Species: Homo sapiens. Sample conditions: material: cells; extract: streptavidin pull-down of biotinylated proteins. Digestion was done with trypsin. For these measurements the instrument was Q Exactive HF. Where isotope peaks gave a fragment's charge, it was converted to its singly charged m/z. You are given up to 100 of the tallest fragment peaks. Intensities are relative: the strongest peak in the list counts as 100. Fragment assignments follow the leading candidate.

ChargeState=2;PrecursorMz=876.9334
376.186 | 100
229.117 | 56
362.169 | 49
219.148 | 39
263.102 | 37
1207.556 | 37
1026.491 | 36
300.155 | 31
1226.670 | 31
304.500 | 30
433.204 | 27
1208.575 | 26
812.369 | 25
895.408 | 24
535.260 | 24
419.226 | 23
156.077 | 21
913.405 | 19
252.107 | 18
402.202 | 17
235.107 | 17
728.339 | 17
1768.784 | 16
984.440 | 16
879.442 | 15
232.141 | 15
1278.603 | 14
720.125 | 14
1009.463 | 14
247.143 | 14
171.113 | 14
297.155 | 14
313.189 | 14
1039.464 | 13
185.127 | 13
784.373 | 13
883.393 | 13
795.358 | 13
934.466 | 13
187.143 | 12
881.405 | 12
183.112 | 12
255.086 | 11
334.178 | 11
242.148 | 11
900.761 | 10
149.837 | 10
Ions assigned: b2 229.117, b3 376.186
Peptide call: VEFIFVNVENWDNK, about even